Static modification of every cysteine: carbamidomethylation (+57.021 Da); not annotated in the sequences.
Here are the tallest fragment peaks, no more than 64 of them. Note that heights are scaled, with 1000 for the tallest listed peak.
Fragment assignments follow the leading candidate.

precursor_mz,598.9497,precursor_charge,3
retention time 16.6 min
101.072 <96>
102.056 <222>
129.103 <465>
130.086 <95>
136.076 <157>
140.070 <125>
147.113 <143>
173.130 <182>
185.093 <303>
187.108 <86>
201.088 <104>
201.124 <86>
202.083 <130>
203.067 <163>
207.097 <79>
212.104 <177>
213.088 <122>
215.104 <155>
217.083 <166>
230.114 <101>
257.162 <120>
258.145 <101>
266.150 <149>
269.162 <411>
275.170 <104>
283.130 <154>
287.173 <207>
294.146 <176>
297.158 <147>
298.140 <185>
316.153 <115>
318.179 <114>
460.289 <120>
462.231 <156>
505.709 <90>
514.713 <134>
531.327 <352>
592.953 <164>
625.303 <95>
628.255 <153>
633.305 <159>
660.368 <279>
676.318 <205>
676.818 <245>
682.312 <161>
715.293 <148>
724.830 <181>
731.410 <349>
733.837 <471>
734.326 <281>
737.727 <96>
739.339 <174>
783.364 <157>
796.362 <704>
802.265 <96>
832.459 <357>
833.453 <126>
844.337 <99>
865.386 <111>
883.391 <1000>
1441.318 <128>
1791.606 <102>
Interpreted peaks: 147.113 [y1]; 275.170 [y2]; 460.289 [y4]; 531.327 [y5]; 660.368 [y6]; 731.410 [y7]; 832.459 [y8]; 676.318 [y13^2]; 733.837 [y14^2]; 783.364 [y15^2]; 230.114 [b2]; 129.103 [y1-H2O]; 130.086 [y1-NH3]; 257.162 [y2-H2O]; 258.145 [y2-NH3]; 724.830 [y14-H2O^2]; 212.104 [b2-H2O]; 213.088 [b2-NH3]; 628.255 [b6-H2O]; 715.293 [b7-H2O]; 844.337 [b8-H2O]; 101.072 [a1]; 592.953 [precursor-H2O^3]; 298.140 [int TVD-H2O]; 316.153 [int TVD]; 102.056 [immonium E]; 676.818 [y13^2 isotope]
Rank 1: QTVDSDSETTAEAGKQK
Certainty: 99%
Modifications: none
Elemental formula: C71H119N21O33
Calculated monoisotopic mass: 1793.8279 Da
From protein: Cyanobacterial aminoacyl-tRNA synthetase CAAD domain-containing protein (AXG93_2752s2140, A0A176VTX5)
Organism: Marchantia polymorpha
Residues the ladder does not order: Q1-T2, S5-T9, G14-K15
Further peaks fit a co-eluting peptide: GGSISGGGYGSGGGK (2+, m/z 599.28): 202.083 [b3]; 318.179 [y4]; 462.231 [y6]; 682.312 [y8]; 739.339 [y9]; 796.362 [y10]; 883.391 [y11]

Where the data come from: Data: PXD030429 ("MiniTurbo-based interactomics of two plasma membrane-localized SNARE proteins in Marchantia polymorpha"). This one is from Marchantia polymorpha. Peptides were produced with trypsin as the protease. Instrument used: Q Exactive. Fragmentation used: HCD.